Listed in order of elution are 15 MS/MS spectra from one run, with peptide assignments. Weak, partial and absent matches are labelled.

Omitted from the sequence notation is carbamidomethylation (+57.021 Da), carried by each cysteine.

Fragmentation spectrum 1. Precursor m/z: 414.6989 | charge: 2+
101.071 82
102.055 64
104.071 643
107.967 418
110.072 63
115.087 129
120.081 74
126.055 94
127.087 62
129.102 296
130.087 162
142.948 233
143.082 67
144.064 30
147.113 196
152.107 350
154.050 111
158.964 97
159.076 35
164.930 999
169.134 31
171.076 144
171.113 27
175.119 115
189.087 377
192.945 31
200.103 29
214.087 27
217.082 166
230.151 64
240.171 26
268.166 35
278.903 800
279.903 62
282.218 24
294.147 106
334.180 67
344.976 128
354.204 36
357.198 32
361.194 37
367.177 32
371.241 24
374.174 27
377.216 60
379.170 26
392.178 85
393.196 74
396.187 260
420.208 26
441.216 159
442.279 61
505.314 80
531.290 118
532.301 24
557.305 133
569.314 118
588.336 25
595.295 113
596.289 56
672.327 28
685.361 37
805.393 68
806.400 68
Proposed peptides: no confident match
Observed mass: 827.383 Da

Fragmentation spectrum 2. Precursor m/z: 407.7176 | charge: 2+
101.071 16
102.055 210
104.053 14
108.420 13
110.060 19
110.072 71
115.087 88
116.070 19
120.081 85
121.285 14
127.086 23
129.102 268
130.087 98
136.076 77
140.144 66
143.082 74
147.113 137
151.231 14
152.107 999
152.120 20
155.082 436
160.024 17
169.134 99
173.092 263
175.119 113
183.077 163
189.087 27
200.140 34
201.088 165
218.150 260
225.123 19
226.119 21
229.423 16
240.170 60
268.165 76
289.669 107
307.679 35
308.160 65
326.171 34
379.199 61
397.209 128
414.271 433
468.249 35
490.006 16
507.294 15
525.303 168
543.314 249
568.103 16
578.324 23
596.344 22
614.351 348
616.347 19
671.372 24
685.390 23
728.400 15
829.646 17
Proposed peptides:
* EAAEK(cr)AK (95%)
Precursor error: -3.2 ppm | Bond coverage: 6 of 6 | Observed mass: 813.421 Da
Identified fragments: 102.055 a1, 115.087 int(AA-28), 129.102 y1-18, 130.087 y1-17, 143.082 int(AA), 147.113 y1, 173.092 a2, 183.077 b2-18, 200.140 y2-18, 201.088 b2, 218.150 y2, 240.170 int(K(cr)A-28), 268.165 int(K(cr)A), 307.679 y5^2, 308.160 int(EK(cr)-18), 326.171 int(EK(cr)), 379.199 int(AEK(cr)-18), 397.209 int(AEK(cr)), 414.271 y3, 468.249 int(AAEK(cr)), 525.303 y4-18, 543.314 y4, 596.344 y5-18, 614.351 y5, 685.390 y6

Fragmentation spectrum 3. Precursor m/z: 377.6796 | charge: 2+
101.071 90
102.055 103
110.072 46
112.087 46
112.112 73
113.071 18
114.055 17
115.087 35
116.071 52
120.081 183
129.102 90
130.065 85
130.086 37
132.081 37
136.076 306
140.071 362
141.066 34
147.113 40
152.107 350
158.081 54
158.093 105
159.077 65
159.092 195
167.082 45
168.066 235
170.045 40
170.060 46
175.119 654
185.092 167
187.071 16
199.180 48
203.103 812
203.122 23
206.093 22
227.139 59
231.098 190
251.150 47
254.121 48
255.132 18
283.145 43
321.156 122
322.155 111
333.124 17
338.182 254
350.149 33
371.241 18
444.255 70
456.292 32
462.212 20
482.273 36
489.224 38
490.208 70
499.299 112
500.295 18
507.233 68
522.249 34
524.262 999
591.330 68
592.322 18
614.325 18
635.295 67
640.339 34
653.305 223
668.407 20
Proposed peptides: no reliable match
Observed mass: 753.345 Da

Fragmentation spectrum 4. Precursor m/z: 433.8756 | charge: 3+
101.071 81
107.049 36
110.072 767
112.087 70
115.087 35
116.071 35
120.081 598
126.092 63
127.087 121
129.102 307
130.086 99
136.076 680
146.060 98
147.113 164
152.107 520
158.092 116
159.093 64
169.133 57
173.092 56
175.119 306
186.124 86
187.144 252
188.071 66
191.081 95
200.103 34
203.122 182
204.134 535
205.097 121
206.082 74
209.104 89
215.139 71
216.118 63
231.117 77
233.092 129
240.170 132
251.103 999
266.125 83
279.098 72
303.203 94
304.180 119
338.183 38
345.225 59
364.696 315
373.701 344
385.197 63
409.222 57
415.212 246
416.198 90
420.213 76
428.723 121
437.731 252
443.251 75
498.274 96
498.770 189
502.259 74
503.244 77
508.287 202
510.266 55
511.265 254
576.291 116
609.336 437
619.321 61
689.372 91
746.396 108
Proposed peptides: no peptide assigned
Observed mass: 1298.605 Da

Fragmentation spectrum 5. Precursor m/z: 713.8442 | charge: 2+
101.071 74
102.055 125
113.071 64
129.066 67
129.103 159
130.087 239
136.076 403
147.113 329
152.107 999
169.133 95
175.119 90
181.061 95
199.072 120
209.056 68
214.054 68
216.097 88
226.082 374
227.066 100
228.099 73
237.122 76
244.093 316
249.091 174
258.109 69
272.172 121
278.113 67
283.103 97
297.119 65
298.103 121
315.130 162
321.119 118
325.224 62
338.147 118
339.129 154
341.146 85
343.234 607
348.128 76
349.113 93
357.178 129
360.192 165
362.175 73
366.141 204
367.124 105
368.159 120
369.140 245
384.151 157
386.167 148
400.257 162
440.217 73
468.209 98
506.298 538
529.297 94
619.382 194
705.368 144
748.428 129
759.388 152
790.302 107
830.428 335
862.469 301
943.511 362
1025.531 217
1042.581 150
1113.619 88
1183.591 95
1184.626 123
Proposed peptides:
* ENGTYNEIYK(cr)K (99%)
Precursor error: -2.6 ppm | Bond coverage: 8 of 10 | Observed mass: 1425.674 Da
Identified fragments: 102.055 a1, 129.103 y1-18, 130.087 y1-17, 136.076 imm Y, 147.113 y1, 216.097 a2, 226.082 b2-18, 227.066 b2-17, 244.093 b2, 278.113 int(YN), 283.103 b3-18, 325.224 y2-18, 343.234 y2, 357.178 int(NEI), 360.192 int(YK(cr)), 384.151 b4-18, 506.298 y3, 619.382 y4, 748.428 y5, 790.302 b7-18, 862.469 y6, 1025.531 y7, 1183.591 y9

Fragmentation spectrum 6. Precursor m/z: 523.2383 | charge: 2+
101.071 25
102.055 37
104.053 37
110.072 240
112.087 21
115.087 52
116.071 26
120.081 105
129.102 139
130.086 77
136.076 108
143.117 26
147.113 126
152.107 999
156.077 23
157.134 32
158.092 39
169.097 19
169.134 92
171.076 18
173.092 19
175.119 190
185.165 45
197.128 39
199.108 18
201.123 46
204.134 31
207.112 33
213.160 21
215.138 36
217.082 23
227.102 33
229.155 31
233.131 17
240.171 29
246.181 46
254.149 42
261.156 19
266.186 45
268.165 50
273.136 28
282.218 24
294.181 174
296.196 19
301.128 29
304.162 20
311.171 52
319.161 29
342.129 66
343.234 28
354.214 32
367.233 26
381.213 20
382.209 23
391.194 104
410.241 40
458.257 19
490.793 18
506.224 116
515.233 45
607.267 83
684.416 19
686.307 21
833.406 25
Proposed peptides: unknown
Observed mass: 1044.462 Da

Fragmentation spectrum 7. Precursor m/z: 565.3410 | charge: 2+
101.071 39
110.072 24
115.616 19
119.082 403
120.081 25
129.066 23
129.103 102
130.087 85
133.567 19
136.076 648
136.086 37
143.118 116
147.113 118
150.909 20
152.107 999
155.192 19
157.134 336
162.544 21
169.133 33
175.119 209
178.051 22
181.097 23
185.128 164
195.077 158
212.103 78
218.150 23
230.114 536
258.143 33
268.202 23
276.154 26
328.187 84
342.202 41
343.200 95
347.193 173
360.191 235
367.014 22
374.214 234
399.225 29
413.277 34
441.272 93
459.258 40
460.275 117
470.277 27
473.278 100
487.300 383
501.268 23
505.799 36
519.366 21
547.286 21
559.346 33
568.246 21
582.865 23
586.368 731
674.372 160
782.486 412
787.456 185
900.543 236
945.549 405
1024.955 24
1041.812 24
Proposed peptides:
* ALYK(cr)VLAQR (95%)
Precursor error: +1.7 ppm | Bond coverage: 6 of 8 | Observed mass: 1128.667 Da
Identified fragments: 101.071 imm Q, 136.076 imm Y, 157.134 a2, 175.119 y1, 185.128 b2, 360.191 int(YK(cr)), 374.214 y3, 459.258 int(YK(cr)V), 470.277 y4-17, 473.278 y7^2, 487.300 y4, 586.368 y5, 782.486 y6, 945.549 y7
Further peaks fit a co-eluting peptide: TQLIDVIAEK (2+, m/z 565.33): 147.113 y1, 230.114 b2, 276.154 y2, 343.200 b3, 347.193 y3, 460.275 y4, 559.346 y5, 674.372 y6, 787.456 y7, 900.543 y8

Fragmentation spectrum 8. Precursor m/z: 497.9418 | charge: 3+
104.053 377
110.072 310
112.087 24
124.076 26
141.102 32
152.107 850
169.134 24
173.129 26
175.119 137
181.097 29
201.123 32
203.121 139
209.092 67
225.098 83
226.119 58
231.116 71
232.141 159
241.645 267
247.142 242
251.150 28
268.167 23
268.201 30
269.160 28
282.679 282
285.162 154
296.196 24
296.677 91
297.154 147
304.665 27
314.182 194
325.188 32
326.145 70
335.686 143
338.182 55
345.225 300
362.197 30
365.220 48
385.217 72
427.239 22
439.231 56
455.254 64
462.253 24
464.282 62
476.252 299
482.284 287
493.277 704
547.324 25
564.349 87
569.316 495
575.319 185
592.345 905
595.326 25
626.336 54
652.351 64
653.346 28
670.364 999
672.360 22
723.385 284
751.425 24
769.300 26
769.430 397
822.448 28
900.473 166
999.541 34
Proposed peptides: unassigned
Observed mass: 1490.804 Da

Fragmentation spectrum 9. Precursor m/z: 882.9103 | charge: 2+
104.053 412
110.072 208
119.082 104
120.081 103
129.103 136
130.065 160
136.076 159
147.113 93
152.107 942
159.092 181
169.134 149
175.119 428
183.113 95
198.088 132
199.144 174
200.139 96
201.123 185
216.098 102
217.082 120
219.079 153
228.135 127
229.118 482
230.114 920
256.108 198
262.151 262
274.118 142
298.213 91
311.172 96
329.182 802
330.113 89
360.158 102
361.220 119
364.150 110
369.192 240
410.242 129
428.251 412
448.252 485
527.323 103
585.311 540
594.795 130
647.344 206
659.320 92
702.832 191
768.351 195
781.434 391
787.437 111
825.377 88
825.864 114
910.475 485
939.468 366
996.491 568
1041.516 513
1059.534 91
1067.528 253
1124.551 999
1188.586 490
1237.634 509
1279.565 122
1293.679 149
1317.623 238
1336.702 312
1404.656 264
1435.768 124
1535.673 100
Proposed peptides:
* WSIVGAYYYDTNANK (55%)
Observed mass: 1763.806 Da
Identified fragments: 129.103 y1-18, 136.076 imm Y, 147.113 y1, 159.092 imm W, 256.108 b2-18, 274.118 b2, 369.192 b3-18, 825.377 y7, 1279.565 y11
Further peaks fit a co-eluting peptide: TQVVVLGAGPAGYSAAFR (2+, m/z 882.48): 175.119 y1, 230.114 b2, 329.182 b3, 428.251 b4, 939.468 y9, 996.491 y10, 1067.528 y11, 1124.551 y12, 1237.634 y13, 1336.702 y14, 1435.768 y15

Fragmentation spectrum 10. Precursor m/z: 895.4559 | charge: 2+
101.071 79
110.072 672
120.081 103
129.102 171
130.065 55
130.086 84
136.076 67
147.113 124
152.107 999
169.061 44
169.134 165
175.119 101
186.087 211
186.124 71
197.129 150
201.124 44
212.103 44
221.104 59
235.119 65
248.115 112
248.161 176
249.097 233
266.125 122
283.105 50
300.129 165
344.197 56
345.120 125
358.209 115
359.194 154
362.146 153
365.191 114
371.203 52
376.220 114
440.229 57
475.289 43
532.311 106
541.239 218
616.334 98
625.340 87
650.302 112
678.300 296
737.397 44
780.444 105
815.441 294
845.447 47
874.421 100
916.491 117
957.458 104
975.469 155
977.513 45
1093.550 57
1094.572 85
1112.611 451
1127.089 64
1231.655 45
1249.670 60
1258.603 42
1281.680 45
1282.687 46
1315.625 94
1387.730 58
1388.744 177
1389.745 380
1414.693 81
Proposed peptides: no confident match
Observed mass: 1788.897 Da

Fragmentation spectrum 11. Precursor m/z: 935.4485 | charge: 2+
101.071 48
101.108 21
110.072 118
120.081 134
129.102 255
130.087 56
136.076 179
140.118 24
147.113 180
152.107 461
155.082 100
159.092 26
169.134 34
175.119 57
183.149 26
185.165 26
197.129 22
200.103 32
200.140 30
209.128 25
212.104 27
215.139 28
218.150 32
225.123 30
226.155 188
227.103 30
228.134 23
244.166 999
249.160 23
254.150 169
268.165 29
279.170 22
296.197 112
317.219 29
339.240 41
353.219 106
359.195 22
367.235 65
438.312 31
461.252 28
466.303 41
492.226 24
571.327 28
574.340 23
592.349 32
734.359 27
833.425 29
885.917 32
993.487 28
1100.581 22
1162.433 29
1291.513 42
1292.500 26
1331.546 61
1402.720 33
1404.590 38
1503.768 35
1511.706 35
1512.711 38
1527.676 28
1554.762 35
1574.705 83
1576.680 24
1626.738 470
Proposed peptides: no confident match
Observed mass: 1868.882 Da

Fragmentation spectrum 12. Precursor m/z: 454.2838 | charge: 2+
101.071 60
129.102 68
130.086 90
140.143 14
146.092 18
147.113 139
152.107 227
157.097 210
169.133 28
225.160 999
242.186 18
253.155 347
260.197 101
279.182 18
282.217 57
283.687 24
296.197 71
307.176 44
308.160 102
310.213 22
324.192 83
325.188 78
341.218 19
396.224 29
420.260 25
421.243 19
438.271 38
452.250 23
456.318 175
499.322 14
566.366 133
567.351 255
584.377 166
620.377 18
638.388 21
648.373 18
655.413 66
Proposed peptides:
* (pyro)-QK(cr)IINIK (70%)
Observed mass: 906.553 Da
Identified fragments: 101.071 imm Q, 129.102 y1-18, 130.086 y1-17, 147.113 y1, 242.186 y2-18, 260.197 y2, 308.160 b2, 421.243 b3, 620.377 a5, 648.373 b5

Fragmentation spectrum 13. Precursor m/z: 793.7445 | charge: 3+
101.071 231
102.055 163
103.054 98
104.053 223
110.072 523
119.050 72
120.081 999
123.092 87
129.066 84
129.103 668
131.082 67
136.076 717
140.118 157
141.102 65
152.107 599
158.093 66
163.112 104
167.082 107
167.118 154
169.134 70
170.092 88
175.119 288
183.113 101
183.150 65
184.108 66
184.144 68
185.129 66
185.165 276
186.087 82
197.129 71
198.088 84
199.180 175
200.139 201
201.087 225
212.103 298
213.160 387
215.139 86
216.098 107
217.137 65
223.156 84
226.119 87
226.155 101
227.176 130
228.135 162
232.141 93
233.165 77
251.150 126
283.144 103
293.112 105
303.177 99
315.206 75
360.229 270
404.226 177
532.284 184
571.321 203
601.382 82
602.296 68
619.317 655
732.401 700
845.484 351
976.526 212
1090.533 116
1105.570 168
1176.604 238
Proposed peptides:
* IVFLGAGSAGCGIAEMIISQTQR (99%)
Precursor error: +1.3 ppm | Bond coverage: 13 of 22 | Observed mass: 2378.212 Da
Identified fragments: 101.071 imm Q, 102.055 imm E, 104.053 imm M, 120.081 imm F, 129.066 int(GA), 158.093 y1-17, 175.119 y1, 185.129 int(IA), 185.165 a2, 186.087 int(GAG), 198.088 int(SQ-18), 199.180 int(II-28), 201.087 int(AE), 213.160 b2, 216.098 int(SQ), 227.176 int(II), 303.177 y2, 360.229 b3, 404.226 y3, 532.284 y4, 619.317 y5, 732.401 y6, 845.484 y7, 976.526 y8, 1090.533 b12, 1105.570 y9, 1176.604 y10

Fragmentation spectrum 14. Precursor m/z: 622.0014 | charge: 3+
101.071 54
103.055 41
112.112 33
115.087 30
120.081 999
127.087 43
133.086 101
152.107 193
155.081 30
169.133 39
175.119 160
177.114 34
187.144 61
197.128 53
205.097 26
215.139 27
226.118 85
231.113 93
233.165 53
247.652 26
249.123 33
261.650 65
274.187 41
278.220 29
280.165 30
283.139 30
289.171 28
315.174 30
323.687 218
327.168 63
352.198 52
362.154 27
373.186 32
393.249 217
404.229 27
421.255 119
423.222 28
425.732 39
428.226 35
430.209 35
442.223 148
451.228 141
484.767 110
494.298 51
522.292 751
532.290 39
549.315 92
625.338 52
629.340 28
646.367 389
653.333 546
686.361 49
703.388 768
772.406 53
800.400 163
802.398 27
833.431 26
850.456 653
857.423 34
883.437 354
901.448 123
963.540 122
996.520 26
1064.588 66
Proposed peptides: unassigned
Observed mass: 1862.982 Da

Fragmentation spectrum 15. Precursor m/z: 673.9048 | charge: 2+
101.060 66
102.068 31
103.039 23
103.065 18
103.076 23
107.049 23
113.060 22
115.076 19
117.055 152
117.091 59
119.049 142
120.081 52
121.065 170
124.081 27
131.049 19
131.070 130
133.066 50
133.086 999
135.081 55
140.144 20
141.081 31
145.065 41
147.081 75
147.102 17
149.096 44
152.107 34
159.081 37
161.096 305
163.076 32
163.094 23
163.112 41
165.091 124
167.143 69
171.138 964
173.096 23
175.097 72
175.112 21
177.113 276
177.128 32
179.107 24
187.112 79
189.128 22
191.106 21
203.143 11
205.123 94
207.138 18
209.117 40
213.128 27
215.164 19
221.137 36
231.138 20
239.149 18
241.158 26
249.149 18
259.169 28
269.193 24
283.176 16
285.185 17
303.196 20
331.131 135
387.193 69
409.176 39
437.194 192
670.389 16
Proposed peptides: no reliable match
Observed mass: 1345.795 Da

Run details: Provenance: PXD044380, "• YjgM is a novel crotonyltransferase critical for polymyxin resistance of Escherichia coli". The sample material stems from Escherichia coli. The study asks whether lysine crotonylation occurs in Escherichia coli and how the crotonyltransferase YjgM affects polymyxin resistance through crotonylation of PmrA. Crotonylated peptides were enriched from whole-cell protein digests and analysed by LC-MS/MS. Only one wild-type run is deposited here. Recorded for this sample: material: whole-cell protein; genotype: wild type; extract: crotonyl-lysine peptide enrichment. The proteins were cleaved with trypsin. Spectra were acquired by HCD fragmentation; the instrument was Q Exactive.